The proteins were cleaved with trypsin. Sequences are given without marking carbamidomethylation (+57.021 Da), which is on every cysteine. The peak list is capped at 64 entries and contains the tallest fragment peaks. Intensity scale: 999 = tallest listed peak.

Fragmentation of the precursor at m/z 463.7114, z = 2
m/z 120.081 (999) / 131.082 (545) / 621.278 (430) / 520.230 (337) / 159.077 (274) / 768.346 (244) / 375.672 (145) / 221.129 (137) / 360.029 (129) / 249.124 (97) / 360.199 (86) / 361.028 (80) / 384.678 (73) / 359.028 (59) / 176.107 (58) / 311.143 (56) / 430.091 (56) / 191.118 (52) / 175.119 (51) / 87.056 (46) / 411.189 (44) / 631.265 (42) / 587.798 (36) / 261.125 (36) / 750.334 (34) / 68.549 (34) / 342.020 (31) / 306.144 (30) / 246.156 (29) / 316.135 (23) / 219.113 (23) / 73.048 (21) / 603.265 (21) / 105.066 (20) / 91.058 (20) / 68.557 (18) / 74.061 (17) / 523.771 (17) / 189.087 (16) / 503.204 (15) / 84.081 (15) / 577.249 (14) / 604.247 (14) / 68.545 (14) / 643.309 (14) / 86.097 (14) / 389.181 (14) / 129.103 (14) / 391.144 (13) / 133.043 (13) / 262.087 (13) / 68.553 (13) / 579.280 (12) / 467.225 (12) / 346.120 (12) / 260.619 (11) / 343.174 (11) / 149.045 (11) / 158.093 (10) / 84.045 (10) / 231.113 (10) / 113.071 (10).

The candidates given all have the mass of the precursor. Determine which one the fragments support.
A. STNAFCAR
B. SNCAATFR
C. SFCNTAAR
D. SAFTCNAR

Option D, SAFTCNAR. Matched ions (b and y): 3 for A, 1 for B, 2 for C and 11 for D.

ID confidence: almost certain, 99%
What each peak is:
74.061	Imm-T
87.056	Imm-N
120.081	Imm-F
131.082	a2
133.043	Imm-C(cam)
158.093	y1-NH3
159.077	b2
175.119	y1
191.118	int. AF-CO
219.113	int. AF
221.129	int. FT-CO
231.113	int. FT-H2O
246.156	y2
249.124	int. FT
260.619	y4^2+
262.087	int. TC
306.144	b3
311.143	y5^2+
343.174	y3-NH3
346.120	int. CNA
360.199	y3
375.672	y6-H2O^2+
384.678	y6^2+
389.181	b4-H2O
411.189	y7-H2O^2+
503.204	y4-NH3
520.230	y4
603.265	y5-H2O
604.247	y5-NH3
621.278	y5
750.334	y6-H2O
768.346	y6